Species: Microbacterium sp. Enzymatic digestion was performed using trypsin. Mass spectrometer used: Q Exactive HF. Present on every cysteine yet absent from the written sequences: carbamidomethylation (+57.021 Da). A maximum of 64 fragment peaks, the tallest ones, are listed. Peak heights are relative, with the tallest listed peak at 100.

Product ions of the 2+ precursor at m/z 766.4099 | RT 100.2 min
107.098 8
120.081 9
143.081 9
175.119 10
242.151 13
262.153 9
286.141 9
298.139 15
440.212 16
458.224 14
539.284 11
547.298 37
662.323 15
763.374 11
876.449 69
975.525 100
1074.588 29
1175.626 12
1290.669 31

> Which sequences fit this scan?
  AAVDTVVLTDWVSR - 99%

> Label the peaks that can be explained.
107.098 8 none
120.081 9 none
143.081 9 b2
175.119 10 y1
242.151 13 b3
262.153 9 y2
286.141 9 int. AVD
298.139 15 none
440.212 16 b5-H2O
458.224 14 b5
539.284 11 b6-H2O
547.298 37 y4
662.323 15 y5
763.374 11 y6
876.449 69 y7
975.525 100 y8
1074.588 29 y9
1175.626 12 none
1290.669 31 y11

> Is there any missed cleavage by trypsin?
None.

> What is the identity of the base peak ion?
The ion at m/z 975.525 is y8, corresponding to the last 8 residues (VLTDWVSR), charge 1+.

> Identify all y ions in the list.
y1, y2, y4, y5, y6, y7, y8, y9 and y11.

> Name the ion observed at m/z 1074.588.
The m/z 1074.588 peak is y9, meaning the last 9 residues (VVLTDWVSR), charge 1+.